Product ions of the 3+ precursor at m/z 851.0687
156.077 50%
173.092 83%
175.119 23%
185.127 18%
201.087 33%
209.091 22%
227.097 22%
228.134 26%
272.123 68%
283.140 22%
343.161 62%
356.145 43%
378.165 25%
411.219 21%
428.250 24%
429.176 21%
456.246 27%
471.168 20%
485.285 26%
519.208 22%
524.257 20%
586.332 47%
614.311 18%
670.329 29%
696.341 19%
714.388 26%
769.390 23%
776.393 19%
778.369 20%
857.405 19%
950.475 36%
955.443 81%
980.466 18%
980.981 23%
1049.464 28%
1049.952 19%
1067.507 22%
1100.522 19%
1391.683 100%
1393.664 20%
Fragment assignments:
- 156.077: y1 +H
- 1067.507: y8
- 1391.683: y11 +PNL
- 696.341: y11++
- 955.443: y15++
- 272.123: b3 +AAE
- 343.161: b4 +A
- 456.246: b5 +L
- 428.250: a5
- 356.145: int(PEE)
- 519.208: int(PEEY)
Suggested sequence: AAEALADPEEYPNLFEHWQIAH
Confidence: 0.90
Molecular formula: C117H163N29O36 | Theoretical neutral mass: 2550.1816 Da | Explained intensity: 41% | Order not fixed by the main ion series: A1-E3, A6-D7, P8-Y11, P12-L14, F15-A21

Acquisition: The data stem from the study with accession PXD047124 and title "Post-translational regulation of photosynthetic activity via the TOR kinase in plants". Source species: Nicotiana benthamiana. Sample conditions: material: leaf; treatment: AZD-8055 (TOR inhibitor); dose: 10 µM. Digestion of the proteins employed trypsin. The instrument was Q Exactive, and the fragmentation method was HCD.